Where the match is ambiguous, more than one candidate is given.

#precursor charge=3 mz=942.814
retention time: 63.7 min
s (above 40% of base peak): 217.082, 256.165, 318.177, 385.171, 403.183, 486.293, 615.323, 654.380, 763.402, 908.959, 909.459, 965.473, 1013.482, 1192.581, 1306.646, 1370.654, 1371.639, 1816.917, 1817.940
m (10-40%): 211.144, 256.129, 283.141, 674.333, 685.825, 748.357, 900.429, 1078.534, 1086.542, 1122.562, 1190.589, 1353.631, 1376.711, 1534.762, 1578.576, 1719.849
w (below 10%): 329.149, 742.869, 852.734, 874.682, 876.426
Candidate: ALAAQEAAGNLPGQGTAINISDSSATNRK
Confidence: high
Elemental formula: C116H196N38O44
Calculated monoisotopic mass: 2825.4268 Da
From protein: Ras-related protein RABA2b (RABA2B, Q9LNW1)
Position in protein: 181-209
Taxon: Arabidopsis thaliana
Measured neutral mass: 2825.420 Da
Order not shown by the fragments: A1-A3, A4-A7, A8-L11, G13-Q14, G15-T16, A17-I18, S21-D22, S23-K29
Annotation: b3 256.165 | PGQ internal 283.141 | ISDS internal 403.183 | y7 763.402 | y18++ 908.959 | y18++ isotope 909.459 | y9 965.473 | y10 1078.534 | y22++ 1086.542 | y11 1192.581 | y13 1376.711 | y15 1534.762 | y17 1719.849 | y18 1816.917

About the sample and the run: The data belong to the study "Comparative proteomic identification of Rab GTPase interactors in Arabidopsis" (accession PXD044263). Sample from Arabidopsis thaliana. Recorded for this sample: strain: Col-0; material: roots; treatment: naphthyl acetic acid; dose: 5 µM; time: 3 days after treatment (17 days growth); medium: 0.3x Murashige and Skoog, 1% sucrose, liquid; extract: anti-GFP co-immunoprecipitation of crosslinked microsomes. The digesting enzyme was trypsin. Instrument: Q Exactive.